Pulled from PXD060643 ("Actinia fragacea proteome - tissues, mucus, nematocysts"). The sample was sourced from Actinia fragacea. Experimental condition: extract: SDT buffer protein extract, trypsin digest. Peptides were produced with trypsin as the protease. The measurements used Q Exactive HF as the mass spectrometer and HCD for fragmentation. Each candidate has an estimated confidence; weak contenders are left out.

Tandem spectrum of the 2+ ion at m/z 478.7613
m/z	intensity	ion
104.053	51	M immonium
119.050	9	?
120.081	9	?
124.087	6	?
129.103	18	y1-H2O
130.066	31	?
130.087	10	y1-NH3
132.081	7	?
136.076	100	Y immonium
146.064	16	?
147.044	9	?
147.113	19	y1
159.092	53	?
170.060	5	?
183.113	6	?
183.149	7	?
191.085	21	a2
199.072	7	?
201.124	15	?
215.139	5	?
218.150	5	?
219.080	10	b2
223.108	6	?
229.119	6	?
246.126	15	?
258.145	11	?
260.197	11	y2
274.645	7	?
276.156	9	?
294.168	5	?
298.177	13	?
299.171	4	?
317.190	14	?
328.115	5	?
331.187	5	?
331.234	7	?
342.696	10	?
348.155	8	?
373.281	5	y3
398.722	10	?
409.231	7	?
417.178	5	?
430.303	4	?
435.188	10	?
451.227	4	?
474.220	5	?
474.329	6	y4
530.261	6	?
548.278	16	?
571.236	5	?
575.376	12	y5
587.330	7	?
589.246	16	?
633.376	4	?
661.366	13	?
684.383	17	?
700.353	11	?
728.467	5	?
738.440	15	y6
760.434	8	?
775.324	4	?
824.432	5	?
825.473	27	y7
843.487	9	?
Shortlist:
1. MSYTTIIK (confidence 0.99)
Mods: none; Monoisotopic mass: 955.5049 Da; Mass error: +3.3 ppm; Matched intensity: 39%; Backbone bonds with an ion: 7 of 7; Protein match: Protocadherin-like protein (LOC116305383, A0A6P8IZC5); Protein positions: 2297-2304; Residues whose order the peaks leave open: none